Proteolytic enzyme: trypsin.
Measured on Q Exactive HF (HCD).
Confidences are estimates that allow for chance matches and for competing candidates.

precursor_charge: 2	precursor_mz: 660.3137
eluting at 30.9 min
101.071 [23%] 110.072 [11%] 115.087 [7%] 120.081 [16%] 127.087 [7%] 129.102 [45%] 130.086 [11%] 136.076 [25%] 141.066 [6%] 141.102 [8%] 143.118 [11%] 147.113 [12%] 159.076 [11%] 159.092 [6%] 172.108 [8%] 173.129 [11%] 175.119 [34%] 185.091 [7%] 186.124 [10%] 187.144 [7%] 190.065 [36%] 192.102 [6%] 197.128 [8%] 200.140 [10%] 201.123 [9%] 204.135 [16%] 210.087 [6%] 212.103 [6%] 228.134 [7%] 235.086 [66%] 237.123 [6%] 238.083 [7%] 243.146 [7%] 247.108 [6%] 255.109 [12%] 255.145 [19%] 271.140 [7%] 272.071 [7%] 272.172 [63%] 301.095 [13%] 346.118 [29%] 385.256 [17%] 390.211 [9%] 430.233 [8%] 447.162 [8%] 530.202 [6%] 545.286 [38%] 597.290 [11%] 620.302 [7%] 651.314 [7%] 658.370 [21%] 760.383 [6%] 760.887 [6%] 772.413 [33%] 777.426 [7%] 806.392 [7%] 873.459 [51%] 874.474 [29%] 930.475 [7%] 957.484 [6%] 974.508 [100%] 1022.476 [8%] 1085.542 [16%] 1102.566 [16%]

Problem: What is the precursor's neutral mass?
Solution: Applying (m/z − 1.00728) × 2 yields 1318.613 Da.

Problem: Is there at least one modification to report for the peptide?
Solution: Yes, it has carbamidomethylation on the N-terminus, carbamidomethylation on C1 and carbamidomethylation on C7.

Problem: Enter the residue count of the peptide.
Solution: Its length is 10 residues.

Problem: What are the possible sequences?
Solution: {"(cam)-C(cam)QTTNIC(cam)IPR": 0.90}

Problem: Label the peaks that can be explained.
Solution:
m/z 101.071: imm Q
m/z 175.119: y1
m/z 190.065: a1
m/z 200.140: internal NI-28
m/z 228.134: internal NI
m/z 255.145: y2-17
m/z 272.172: y2
m/z 346.118: b2
m/z 385.256: y3
m/z 447.162: b3
m/z 530.202: b4-18
m/z 545.286: y4
m/z 651.314: precursor-18^2
m/z 658.370: y5
m/z 772.413: y6
m/z 873.459: y7
m/z 957.484: y8-17
m/z 974.508: y8
m/z 1085.542: y9-17
m/z 1102.566: y9